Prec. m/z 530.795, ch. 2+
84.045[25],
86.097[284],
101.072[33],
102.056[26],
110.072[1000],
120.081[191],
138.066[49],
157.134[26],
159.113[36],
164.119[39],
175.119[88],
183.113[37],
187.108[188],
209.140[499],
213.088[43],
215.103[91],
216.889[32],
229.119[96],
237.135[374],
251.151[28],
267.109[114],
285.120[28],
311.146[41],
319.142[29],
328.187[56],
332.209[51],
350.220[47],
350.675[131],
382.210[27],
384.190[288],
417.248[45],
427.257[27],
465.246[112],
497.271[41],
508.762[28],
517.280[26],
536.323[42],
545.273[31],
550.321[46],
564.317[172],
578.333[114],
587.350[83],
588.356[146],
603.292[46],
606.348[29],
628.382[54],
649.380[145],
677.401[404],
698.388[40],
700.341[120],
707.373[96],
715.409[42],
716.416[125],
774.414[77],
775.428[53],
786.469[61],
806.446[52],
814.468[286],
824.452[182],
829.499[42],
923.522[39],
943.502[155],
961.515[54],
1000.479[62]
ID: HVLDVIHEV, high, 99%
Mods: none | Calculated monoisotopic mass: 1059.5713 Da | Bonds covered: 8 of 8 | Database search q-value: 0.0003 | From protein: Triple functional domain protein (TRIO, O75962) | Protein positions: 536-544 | Order taken from the database: none
Matched peaks: [(110.072, "imm(H)"), (209.140, "a2"), (677.401, "b6"), (237.135, "b2"), (384.190, "y3"), (814.468, "b7"), (86.097, "imm(L/I)"), (187.108, "int DV-28"), (824.452, "y7"), (564.317, "b5"), (943.502, "b8"), (578.333, "y5-18"), (267.109, "int HE"), (465.246, "b4"), (229.119, "y2-18"), (215.103, "int DV"), (786.469, "a7"), (328.187, "int VLD"), (806.446, "y7-18"), (332.209, "b3-18"), (350.220, "b3"), (536.323, "a5"), (497.271, "y4"), (923.522, "y8"), (251.151, "int IH"), (427.257, "int VLDV"), (102.056, "imm(E)"), (84.045, "imm(E-18)")]

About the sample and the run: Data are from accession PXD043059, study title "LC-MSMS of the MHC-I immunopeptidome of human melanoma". Taxon: Homo sapiens. Recorded for this sample: extract: MHC class I immunoprecipitated peptides. No protease was added before measurement. MS instrument: orbitrap.